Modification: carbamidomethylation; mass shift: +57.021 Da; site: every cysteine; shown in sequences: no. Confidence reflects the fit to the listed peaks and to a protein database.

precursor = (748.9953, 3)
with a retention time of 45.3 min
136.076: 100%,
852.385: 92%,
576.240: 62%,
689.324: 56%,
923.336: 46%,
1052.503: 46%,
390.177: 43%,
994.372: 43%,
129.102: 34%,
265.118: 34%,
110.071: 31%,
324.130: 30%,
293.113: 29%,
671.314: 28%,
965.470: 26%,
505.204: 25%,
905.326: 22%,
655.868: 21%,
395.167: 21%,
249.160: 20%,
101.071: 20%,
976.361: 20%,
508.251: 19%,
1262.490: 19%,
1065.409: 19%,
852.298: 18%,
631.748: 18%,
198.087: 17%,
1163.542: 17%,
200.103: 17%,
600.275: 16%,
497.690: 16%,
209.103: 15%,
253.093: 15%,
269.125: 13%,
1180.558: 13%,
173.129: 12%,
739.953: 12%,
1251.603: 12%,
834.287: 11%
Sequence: YEGSGEDGGAAAQSLYIAN(deam)HAY
Confidence: very high
PTMs: deamidation on N19
Theoretical neutral mass: 2243.9607 Da
Error: +1.5 ppm
Intensity explained: 80%
Cleavages seen: 12 of 21
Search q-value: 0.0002
Species: Homo sapiens
Residues the ladder does not order: Y1-E2, G3-G9, H20-Y22
Annotated peaks:
* 136.08 = imm Y
* 852.39 = y7
* 576.24 = y5
* 689.32 = y6
* 923.34 = b10
* 1052.50 = y9
* 390.18 = y3
* 994.37 = b11
* 265.12 = a2
* 110.07 = imm H
* 324.13 = internal-AN(deam)H
* 293.11 = b2
* 965.47 = y8
* 505.20 = y4
* 905.33 = b10-H2O
* 395.17 = internal-AN(deam)HA
* 101.07 = imm Q
* 976.36 = b11-H2O
* 1262.49 = b14-H2O
* 1065.41 = b12
* 852.30 = b9
* 1163.54 = y10-NH3
* 200.10 = internal-AQ
* 209.10 = internal-HA
* 253.09 = internal-N(deam)H
* 1180.56 = y10
* 1251.60 = y11
* 834.29 = b9-H2O

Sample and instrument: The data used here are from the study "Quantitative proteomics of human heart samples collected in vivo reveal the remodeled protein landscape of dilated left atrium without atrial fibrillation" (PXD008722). Origin (species): Homo sapiens. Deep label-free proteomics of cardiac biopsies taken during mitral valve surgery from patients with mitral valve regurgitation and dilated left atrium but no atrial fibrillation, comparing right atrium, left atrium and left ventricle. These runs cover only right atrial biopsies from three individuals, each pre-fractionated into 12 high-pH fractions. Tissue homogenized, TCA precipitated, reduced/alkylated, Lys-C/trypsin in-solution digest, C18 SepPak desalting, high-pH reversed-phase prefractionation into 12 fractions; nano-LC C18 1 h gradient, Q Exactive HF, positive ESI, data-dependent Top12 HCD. Experimental condition: material: right atrium biopsy; clinical group: mitral valve regurgitation; fraction: 7. The enzyme used for digestion was trypsin. For these spectra the fragmentation method was HCD.